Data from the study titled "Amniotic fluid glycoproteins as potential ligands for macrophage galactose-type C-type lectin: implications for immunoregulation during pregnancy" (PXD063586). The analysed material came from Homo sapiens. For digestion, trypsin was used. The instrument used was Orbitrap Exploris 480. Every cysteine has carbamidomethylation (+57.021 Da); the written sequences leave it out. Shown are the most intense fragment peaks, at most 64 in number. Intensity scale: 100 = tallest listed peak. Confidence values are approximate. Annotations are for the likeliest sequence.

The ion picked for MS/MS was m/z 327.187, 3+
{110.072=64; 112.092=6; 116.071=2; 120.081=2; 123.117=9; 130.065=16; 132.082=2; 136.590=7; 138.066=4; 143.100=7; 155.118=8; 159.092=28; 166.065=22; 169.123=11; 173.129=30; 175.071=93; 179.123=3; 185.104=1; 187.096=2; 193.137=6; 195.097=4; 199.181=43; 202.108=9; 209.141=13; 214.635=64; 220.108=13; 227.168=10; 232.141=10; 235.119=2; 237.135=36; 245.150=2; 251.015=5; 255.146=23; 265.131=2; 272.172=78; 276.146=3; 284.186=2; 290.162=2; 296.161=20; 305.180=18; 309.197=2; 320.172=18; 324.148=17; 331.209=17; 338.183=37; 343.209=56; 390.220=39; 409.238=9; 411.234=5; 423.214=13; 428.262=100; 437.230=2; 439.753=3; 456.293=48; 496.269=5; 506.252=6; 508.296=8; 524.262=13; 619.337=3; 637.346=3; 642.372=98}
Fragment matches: 272.172 (y2 +PR), 136.590 (y2^2), 343.209 (y3 +A), 456.293 (y4 +I), 642.372 (y5 +W), 390.220 (y6^2 +H), 439.753 (y7^2 +V), 338.183 (b3 +TVH), 524.262 (b4 +W), 637.346 (b5 +I), 255.146 (y2-17), 320.172 (b3-18), 506.252 (b4-18), 619.337 (b5-18), 173.129 (a2), 496.269 (a4), 209.141 (internal VH-28), 237.135 (internal VH), 324.148 (internal HW), 423.214 (internal VHW), 437.230 (internal HWI), 110.072 (H immonium), 159.092 (W immonium)
Best candidate: TVHWIAPR [99%]
Mods: none | Share of listed intensity explained: 54% | Backbone bonds with an ion: 6 of 7 | Organism: Homo sapiens | Measured neutral mass: 978.539 Da